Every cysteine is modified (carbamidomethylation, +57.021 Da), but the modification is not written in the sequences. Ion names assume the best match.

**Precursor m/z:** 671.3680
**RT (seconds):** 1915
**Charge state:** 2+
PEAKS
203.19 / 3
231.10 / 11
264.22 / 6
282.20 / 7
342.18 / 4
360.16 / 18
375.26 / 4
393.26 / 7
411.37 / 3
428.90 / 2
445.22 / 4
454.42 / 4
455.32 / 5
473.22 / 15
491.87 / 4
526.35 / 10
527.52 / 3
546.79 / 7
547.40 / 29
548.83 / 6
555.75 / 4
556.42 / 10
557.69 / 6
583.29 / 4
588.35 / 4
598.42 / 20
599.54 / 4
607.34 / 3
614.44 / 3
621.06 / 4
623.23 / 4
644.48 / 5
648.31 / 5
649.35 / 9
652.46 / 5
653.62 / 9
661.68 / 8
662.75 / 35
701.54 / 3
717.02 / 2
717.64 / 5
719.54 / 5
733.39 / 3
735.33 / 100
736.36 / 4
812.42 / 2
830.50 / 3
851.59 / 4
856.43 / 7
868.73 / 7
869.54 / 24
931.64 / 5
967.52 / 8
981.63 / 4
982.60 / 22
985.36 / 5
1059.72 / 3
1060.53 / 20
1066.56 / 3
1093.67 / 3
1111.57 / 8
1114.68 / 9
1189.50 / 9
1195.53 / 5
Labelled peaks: a2 = 203.19; b2 = 231.10; y2-H2O = 264.22; y2 = 282.20; b3-H2O = 342.18; b3 = 360.16; y3-H2O = 393.26; a4 = 445.22; b4-H2O = 455.32; b4 = 473.22; y8²⁺ = 491.87; y9-H2O²⁺ = 547.40; y9²⁺ = 556.42; b5 = 607.34; p-H2O²⁺ = 662.75; y6 = 735.33; y6 13C = 736.36; y7-H2O = 851.59; y7 = 869.54; b8 = 931.64; y8 = 982.60; b9 = 1060.53; y9-H2O = 1093.67; y9 = 1111.57; b10 = 1189.50
Ranking: {"TEELK[Label:13C(6)]PQVEEK[Label:13C(6)]": 0.99}
Mass error: -0.9 ppm
Intensity explained: 63%
Backbone bonds with an ion: 7 of 10
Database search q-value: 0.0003
Protein: Ras GTPase-activating protein-binding protein 2 (G3bp2, P97379)
Precursor neutral mass: 1340.721 Da
Stretches of unproven order: T1-E2, P6-V8

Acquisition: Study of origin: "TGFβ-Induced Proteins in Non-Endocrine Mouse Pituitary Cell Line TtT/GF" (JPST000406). The origin of the sample is Mus musculus. Conditions of this sample: strain: TtT/GF; material: cultured cells; silac mix: vehicle (light) and SB431542 TGFβ receptor I inhibitor (heavy); fraction: fraction 3. The protein sample was treated with trypsin for digestion. Spectra from LTQ Orbitrap. Low-resolution MS/MS; allow 0.5 m/z on fragment masses.